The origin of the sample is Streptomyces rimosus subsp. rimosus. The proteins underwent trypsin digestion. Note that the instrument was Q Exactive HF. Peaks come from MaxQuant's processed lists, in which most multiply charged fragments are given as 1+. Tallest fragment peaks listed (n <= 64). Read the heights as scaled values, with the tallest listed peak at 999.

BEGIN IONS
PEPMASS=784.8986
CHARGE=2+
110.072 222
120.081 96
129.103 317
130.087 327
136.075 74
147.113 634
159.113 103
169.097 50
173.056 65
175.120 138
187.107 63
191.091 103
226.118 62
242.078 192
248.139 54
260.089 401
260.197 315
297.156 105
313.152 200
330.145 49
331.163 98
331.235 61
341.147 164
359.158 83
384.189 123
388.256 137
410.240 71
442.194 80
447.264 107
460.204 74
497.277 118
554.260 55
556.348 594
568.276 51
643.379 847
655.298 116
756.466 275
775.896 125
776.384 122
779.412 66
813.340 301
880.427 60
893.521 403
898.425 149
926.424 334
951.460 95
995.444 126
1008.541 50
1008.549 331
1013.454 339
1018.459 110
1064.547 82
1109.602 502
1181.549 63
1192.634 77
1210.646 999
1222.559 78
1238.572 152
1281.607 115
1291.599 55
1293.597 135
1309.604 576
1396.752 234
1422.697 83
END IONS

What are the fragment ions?
y1 +K	147.113
y2 +I	260.197
y3 +A	331.235
y4 +G	388.256
y6 +PA	556.348
y7 +S	643.379
y8 +I	756.466
y9 +H	893.521
y9 2+	447.264
y10 +D	1008.549
y11 +T	1109.602
y12 +T	1210.646
y14 +SV	1396.752
b2 +GD	173.056
b3 +S	260.089
b4 +V	359.158
b5 +T	460.204
b8 +TDH	813.340
b9 +I	926.424
b10 +S	1013.454
b12 +PA	1181.549
b13 +G	1238.572
b14 +A	1309.604
b15 +I	1422.697
y1-H2O	129.103
y1-NH3	130.087
y12-H2O	1192.634
b3-H2O	242.078
b4-H2O	341.147
b5-H2O	442.194
b10-H2O	995.444
b14-H2O	1291.599
a4	331.163
a9	898.425
a14	1281.607
precursor-H2O 2+	775.896
precursor-NH3 2+	776.384
internal-SV-CO	159.113
internal-PA	169.097
internal-SV	187.107
internal-PAG	226.118
internal-PAGA	297.156
internal-SPAG	313.152
internal-PAGAI	410.240
immonium H	110.072

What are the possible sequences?
  GDSVTTDHISPAGAIK - 0.99